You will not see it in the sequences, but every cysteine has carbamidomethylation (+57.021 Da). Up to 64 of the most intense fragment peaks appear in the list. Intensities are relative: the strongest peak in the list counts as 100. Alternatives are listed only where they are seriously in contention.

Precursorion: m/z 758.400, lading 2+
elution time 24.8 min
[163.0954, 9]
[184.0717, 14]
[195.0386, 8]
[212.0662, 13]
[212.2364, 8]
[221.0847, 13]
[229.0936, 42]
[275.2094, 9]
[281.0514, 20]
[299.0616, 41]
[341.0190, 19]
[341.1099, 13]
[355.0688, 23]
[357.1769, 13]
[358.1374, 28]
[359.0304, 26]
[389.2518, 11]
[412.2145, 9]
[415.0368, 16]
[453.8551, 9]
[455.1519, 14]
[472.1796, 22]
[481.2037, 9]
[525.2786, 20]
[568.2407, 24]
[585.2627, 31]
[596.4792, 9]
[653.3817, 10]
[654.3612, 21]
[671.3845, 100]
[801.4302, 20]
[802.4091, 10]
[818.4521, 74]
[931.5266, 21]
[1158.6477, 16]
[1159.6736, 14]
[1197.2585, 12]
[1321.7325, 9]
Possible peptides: {"NNENLIFPANNKK": "99%"}
Matched intensity: 58%; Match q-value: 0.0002; Precursor neutral mass: 1514.785 Da
Fragment matches: 212.0662 [b2-NH3+] | 229.0936 [b2+] | 275.2094 [y2+] | 341.1099 [b3-NH3+] | 357.1769 [internal ENL] | 358.1374 [b3+] | 389.2518 [y3+] | 455.1519 [b4-NH3+] | 472.1796 [b4+] | 525.2786 [internal PANNK] | 568.2407 [b5-NH3+] | 585.2627 [b5+] | 654.3612 [y6-NH3+] | 671.3845 [y6+] | 801.4302 [y7-NH3+] | 818.4521 [y7+]

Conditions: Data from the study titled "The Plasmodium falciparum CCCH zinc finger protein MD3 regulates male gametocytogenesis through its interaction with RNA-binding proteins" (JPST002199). Sample details: organism: Plasmodium falciparum. The protease here was trypsin. Ions fragmented via HCD.